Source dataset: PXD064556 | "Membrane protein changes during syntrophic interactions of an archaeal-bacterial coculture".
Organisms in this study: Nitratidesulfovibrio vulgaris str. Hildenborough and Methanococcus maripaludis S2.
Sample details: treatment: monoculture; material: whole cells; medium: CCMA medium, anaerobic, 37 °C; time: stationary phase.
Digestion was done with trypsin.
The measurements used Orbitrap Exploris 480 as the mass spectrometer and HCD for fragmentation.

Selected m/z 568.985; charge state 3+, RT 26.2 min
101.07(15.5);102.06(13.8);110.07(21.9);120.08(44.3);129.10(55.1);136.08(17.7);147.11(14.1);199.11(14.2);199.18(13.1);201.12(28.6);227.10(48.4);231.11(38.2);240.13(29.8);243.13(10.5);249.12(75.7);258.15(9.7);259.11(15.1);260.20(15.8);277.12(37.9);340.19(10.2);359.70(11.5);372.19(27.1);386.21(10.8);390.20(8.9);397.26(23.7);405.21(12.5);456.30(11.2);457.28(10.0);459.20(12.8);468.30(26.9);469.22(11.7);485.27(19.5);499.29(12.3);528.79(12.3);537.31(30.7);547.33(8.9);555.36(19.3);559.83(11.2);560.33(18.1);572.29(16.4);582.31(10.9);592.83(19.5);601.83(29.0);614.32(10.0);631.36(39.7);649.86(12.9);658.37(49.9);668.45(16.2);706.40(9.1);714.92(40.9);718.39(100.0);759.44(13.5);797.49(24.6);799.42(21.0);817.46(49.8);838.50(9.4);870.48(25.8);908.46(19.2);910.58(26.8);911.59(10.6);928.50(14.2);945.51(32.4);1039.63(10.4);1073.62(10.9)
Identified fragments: Imm-Q at 101.07; a1 at 102.06; Imm-H at 110.07; Imm-F at 120.08; y1-H2O at 129.10; Imm-Y at 136.08; y1 at 147.11; internal EK-H2O at 240.13; internal LE at 243.13; a2 at 249.12; internal EK at 258.15; b2-H2O at 259.11; y2 at 260.20; b2 at 277.12; y6++ at 359.70; b3-H2O at 372.19; internal EKQ at 386.21; b3 at 390.20; y3 at 397.26; internal SYAH at 459.20; y4 at 468.30; b4-H2O at 485.27; internal LEKQ at 499.29; b9-H2O++ at 528.79; y9++ at 537.31; y10-H2O++ at 592.83; y10++ at 601.83; b5-H2O at 614.32; y5 at 631.36; y11-NH3++ at 649.86; y11++ at 658.37; y12-NH3++ at 706.40; y12++ at 714.92; y6 at 718.39; y7 at 817.46; b7-H2O at 870.48; y8 at 945.51; y9 at 1073.62
Proposed sequence: EFLLEKQVSYAHLK
Probability: 99%
Elemental formula: C80H125N19O22
Calculated mass: 1703.9247 Da
Backbone bonds with an ion: 12 of 13
Neutral mass: 1703.933 Da
Order not shown by the fragments: E1-F2